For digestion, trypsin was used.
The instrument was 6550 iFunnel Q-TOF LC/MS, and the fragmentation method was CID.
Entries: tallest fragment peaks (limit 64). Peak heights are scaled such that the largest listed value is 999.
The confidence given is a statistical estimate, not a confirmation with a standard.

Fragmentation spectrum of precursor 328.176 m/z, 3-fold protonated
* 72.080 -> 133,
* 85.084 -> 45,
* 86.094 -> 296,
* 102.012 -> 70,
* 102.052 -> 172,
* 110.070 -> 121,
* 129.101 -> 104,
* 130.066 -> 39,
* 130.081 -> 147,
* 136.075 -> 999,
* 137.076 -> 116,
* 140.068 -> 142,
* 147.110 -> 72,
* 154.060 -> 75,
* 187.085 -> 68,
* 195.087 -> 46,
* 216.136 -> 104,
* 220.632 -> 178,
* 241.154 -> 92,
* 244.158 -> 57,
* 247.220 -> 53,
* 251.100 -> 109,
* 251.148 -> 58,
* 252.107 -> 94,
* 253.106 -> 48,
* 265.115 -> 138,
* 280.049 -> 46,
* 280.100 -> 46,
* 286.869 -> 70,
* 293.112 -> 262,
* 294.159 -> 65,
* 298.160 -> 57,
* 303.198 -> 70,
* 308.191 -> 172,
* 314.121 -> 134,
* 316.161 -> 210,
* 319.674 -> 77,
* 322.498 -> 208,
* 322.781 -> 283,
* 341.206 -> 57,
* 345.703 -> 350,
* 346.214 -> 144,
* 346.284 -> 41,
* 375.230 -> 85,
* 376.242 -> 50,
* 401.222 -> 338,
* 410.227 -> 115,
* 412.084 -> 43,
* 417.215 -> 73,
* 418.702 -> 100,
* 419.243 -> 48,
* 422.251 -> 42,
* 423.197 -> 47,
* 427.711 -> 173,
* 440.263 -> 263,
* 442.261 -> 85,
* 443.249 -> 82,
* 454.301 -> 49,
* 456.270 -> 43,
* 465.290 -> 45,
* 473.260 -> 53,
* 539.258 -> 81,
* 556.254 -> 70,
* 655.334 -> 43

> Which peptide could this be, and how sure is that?
YELHHGVK (95%)

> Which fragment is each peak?
147.110 → y1
303.198 → y3
440.263 → y4
220.632 → y4++
345.703 → y6++
410.227 → y7++
293.112 → b2
418.702 → b7++
129.101 → y1-H2O
422.251 → y4-H2O
401.222 → y7-H2O++
265.115 → a2
322.498 → prec-NH3+++
195.087 → internal HG
251.148 → internal LH
72.080 → V immonium
86.094 → L/I immonium
110.070 → H immonium
136.075 → Y immonium

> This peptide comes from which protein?
Chaperone protein (L484_013650, W9QX74, Morus notabilis), residues 453 to 460.

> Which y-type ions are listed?
y1, y3, y4, y6 and y7.